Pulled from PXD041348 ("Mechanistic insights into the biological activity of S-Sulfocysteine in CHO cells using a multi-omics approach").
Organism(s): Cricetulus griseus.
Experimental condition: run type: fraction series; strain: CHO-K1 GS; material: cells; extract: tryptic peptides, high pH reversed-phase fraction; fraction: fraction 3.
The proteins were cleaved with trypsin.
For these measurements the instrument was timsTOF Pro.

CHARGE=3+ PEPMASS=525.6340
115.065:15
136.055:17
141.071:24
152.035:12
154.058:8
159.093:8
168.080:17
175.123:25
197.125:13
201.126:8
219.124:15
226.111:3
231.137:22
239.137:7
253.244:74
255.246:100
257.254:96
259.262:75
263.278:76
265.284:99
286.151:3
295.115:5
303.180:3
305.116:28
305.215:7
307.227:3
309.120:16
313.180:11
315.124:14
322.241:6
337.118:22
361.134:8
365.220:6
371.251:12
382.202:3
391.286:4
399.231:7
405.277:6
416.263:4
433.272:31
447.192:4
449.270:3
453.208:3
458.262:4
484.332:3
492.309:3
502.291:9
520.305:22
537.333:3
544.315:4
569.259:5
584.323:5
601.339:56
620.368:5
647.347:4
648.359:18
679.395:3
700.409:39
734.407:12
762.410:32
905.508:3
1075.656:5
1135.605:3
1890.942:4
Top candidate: [TMTpro]-QSQNLVGQIQR, probability 0.99
Modifications: a TMTpro tag on the N-terminus
Theoretical neutral mass: 1573.8861 Da
Cleavages seen: 9 of 10
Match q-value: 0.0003
Protein match: Legumain (Lgmn, G3I1H5)
Species: Cricetulus griseus
Precursor neutral mass: 1573.880 Da
Order taken from the database: Q10-R11
Explained peaks: 303.180 = y2, 416.263 = y3, 544.315 = y4, 601.339 = y5, 700.409 = y6, 433.272 = b1, 520.305 = b2, 648.359 = b3, 762.410 = b4, 286.151 = y2-17, 399.231 = y3-17, 584.323 = y5-17, 502.291 = b2-18, 405.277 = a1, 492.309 = a2, 620.368 = a3, 734.407 = a4, 305.215 = cleaved tag